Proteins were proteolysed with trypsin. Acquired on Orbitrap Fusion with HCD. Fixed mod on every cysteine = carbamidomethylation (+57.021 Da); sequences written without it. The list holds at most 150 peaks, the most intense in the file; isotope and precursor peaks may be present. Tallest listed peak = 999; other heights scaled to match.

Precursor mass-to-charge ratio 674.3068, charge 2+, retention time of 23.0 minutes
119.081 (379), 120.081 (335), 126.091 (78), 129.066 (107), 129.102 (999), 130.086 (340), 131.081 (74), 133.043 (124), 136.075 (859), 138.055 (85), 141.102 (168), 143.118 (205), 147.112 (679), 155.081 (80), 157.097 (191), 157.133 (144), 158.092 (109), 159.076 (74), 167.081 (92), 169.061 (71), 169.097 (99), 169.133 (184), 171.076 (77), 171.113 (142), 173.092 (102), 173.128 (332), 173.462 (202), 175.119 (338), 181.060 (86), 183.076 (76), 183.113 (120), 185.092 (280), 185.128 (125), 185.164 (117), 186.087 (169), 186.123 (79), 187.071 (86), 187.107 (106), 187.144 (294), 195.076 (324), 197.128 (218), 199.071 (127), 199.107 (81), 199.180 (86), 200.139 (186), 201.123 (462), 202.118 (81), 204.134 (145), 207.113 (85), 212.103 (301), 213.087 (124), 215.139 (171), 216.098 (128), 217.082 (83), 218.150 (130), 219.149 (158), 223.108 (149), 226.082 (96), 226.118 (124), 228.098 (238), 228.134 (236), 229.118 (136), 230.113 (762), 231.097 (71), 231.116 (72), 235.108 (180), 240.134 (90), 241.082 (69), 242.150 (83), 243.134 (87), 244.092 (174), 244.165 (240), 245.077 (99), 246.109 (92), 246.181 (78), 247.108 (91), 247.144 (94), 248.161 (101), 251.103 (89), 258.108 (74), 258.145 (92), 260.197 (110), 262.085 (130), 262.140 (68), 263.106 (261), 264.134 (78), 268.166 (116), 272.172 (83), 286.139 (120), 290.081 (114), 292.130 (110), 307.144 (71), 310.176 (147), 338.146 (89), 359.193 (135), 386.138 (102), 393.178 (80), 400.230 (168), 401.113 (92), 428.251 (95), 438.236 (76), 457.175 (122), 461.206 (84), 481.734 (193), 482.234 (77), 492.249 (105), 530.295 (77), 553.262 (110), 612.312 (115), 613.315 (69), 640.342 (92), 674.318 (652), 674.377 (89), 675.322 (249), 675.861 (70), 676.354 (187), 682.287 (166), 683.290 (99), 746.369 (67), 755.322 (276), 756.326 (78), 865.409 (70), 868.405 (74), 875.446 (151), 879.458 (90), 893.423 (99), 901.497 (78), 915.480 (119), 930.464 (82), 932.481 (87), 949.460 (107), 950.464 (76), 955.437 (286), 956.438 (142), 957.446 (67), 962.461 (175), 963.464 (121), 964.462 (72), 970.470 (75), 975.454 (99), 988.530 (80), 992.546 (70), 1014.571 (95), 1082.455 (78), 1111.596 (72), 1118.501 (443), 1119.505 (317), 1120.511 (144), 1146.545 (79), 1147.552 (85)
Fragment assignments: y1-H2O at 129.10, y1-NH3 at 130.09, Imm-Y at 136.08, y1 at 147.11, a2 at 202.12, b2-H2O at 212.10, b2-NH3 at 213.09, b2 at 230.11, b2 iso1 at 231.12, y2 at 310.18, b3 at 393.18, y3 at 438.24, y4 at 553.26, y6 at 755.32, y6 iso1 at 756.33, y7 at 868.41, y8 at 955.44, y8 iso1 at 956.44, y8 iso2 at 957.45, y9 at 1118.50, y9 iso1 at 1119.51, y9 iso2 at 1120.51
Peptide call: TQYSLSDDQYK
Probability: 99%
PTMs: none
Chemical formula: C58H86N14O23
Theoretical neutral mass: 1346.5990 Da
Matched intensity: 28%
Cleavages seen: 8 of 10
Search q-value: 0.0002
Order not fixed by the main ion series: T1-Q2, S6-D7
Likely also present: SSALLADKIDADK, 2+, precursor 673.86. Ions: b3 at 246.11, y2 at 262.14, b4 at 359.19, y8 at 875.45, y9 at 988.53